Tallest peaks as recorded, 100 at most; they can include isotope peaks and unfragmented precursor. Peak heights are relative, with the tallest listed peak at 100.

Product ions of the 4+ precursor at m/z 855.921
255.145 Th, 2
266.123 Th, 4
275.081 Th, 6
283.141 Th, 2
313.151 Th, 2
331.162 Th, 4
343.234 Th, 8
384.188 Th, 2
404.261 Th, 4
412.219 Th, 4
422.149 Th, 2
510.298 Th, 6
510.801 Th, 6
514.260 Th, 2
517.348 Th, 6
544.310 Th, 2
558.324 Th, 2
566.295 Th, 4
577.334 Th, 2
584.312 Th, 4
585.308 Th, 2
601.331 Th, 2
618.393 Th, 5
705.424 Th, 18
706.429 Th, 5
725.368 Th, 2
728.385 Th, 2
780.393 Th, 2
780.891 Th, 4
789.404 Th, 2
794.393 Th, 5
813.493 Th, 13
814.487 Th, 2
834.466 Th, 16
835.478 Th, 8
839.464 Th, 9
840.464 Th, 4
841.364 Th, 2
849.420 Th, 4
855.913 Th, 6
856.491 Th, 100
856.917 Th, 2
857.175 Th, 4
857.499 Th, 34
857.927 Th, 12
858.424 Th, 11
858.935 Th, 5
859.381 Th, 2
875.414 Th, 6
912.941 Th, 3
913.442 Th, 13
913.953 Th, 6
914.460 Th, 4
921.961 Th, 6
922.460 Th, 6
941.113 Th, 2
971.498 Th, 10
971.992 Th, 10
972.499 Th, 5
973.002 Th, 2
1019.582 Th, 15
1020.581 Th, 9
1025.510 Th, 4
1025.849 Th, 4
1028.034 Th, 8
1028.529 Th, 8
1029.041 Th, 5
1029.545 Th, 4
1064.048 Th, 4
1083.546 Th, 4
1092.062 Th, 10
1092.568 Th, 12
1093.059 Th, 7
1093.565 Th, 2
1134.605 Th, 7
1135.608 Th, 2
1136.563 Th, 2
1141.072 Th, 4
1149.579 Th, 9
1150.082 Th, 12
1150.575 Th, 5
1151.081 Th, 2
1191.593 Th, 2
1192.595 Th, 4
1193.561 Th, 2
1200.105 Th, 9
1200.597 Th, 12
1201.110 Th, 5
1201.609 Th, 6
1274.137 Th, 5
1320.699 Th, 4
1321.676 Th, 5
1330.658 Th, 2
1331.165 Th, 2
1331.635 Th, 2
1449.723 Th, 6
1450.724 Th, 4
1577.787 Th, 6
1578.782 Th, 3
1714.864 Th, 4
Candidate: [Carbamyl]-KTQTVC[Carbamidomethyl]NFTDGALVQHQEWDGKESTITRK, 99%
Modified residues: carbamylation on the N-terminus and carbamidomethylation on C6
Formula: C145H230N44O50S
Calculated mass: 3419.6528 Da
Matched intensity: 56%
Bonds covered: 20 of 28
From protein: Fatty acid-binding protein 5 (FABP5, Q01469)
Peak assignments: 255.145 [b2-H2O], 266.123 [internal QH], 275.081 [internal C[Carbamidomethyl]N], 313.151 [internal TQT-H2O], 331.162 [internal TQT], 384.188 [b3-NH3], 404.261 [y3], 422.149 [internal C[Carbamidomethyl]NF], 510.298 [y9²⁺], 510.801 [y9²⁺+i], 517.348 [y4], 584.312 [b5-NH3], 601.331 [b5], 618.393 [y5], 705.424 [y6], 706.429 [y6+i], 725.368 [y12²⁺], 728.385 [y19³⁺], 780.393 [y13-H2O²⁺], 780.891 [b14-H2O²⁺], 789.404 [y13²⁺], 834.466 [y7], 849.420 [y22³⁺], 857.927 [y14²⁺], 858.424 [y14²⁺+i], 875.414 [b7], 912.941 [y15-H2O²⁺], 913.442 [b16-H2O²⁺], 921.961 [y15²⁺], 922.460 [y15²⁺+i], 971.498 [y16²⁺], 971.992 [y16²⁺+i], 972.499 [y16²⁺+2i], 973.002 [y16²⁺+3i], 1019.582 [y9], 1020.581 [y9+i], 1028.034 [y17²⁺], 1028.529 [y17²⁺+i], 1083.546 [y19-NH3²⁺], 1092.062 [y19²⁺], 1092.568 [y19²⁺+i], 1134.605 [y10], 1135.608 [y10+i], 1141.072 [y20-NH3²⁺], 1149.579 [y20²⁺], 1150.082 [y20²⁺+i], 1150.575 [y20²⁺+2i], 1151.081 [y20²⁺+3i], 1191.593 [y21-NH3²⁺], 1200.105 [y21²⁺], 1200.597 [y21²⁺+i], 1320.699 [y11], 1321.676 [y23-H2O²⁺], 1330.658 [y23²⁺], 1331.165 [y23²⁺+i], 1449.723 [y12], 1450.724 [y12+i], 1577.787 [y13], 1578.782 [y13+i], 1714.864 [y14]

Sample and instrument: Source organism: Homo sapiens. Experimental condition: material: lung tissue; clinical group: lung squamous cell carcinoma tumor; method: label-free LC-MS/MS, Q Exactive, basic reversed-phase fractionation; fraction: bRPLC fraction 08. The protease used was trypsin. Tandem mass spectra were obtained by HCD.